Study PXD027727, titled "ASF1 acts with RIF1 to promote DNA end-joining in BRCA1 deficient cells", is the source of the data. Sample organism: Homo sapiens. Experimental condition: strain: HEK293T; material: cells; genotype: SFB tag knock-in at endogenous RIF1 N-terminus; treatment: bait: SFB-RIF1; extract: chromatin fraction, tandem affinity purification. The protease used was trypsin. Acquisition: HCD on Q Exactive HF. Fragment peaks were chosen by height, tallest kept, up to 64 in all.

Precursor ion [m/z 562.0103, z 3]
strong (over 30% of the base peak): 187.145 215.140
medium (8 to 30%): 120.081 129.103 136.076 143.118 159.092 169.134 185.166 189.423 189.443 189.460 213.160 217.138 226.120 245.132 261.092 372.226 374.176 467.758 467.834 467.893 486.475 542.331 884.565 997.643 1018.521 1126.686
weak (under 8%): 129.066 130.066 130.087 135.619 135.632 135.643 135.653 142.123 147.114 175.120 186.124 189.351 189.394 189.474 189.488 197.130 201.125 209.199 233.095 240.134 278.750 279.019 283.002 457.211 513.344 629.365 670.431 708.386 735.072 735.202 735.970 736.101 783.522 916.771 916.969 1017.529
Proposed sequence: TLVLMEITIKGLPQK
ID confidence: 0.99
PTMs: none; Elemental formula: C77H138N18O21S; Monoisotopic mass: 1683.0005 Da; Mass error: +5.1 ppm; Explained intensity: 60%; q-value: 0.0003; Protein: Telomere-associated protein RIF1 (RIF1, Q5UIP0); Residues: 548-562; Precursor neutral mass: 1683.009 Da; Order not fixed by the main ion series: T1-L2, V3-L4, G11-L12, P13-Q14
Peaks accounted for: y1-H2O at 129.103; y1-NH3 at 130.087; y1 at 147.114; int(LV-CO) at 185.166; int(KG) at 186.124; a2 at 187.145; b2-H2O at 197.130; int(LV) at 213.160; b2 at 215.140; int(LM-CO) at 217.138; int(PQ) at 226.120; int(ME-CO) at 233.095; int(LM) at 245.132; int(ME) at 261.092; y3 at 372.226; int(LME) at 374.176; y5 at 542.331; y11 2+ at 629.365; y6 at 670.431; y7 at 783.522; y8 at 884.565; y9 at 997.643; y10 at 1126.686